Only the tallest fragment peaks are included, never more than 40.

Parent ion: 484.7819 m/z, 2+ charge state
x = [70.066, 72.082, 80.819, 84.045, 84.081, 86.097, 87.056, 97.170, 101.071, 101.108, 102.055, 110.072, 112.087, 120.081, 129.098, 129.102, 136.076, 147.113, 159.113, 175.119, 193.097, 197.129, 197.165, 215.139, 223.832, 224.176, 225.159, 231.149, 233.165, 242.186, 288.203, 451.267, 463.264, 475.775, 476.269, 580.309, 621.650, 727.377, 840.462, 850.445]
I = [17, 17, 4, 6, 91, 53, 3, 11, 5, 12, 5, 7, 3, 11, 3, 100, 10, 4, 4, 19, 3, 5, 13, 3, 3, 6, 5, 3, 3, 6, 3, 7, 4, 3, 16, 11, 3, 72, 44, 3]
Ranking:
1. KLFEYLR [99%]
Mods: none
Monoisotopic mass: 967.5491 Da
Taxon: Drosophila melanogaster
Measured neutral mass: 967.549 Da
Residues whose order the peaks leave open: none
Identified fragments:
Imm-E-H2O 84.045
Imm-K-NH3 84.081
Imm-L/I 86.097
a1 101.108
Imm-E 102.055
Imm-R-NH3 112.087
Imm-F 120.081
Imm-Y 136.076
y1 175.119
b2-H2O 224.176
b2-NH3 225.159
b2 242.186
y2 288.203
y3 451.267
parent-H2O^2 475.775
parent-NH3^2 476.269
y4 580.309
y5 727.377
y6 840.462

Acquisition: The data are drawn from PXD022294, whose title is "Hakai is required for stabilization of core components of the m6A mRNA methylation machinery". Source species: Drosophila melanogaster. Experimental condition: strain: S2R+; material: cells; genotype: control knockdown (lacZ dsRNA). The enzyme used for digestion was trypsin. Fragmentation by HCD; spectra measured on Q Exactive Plus.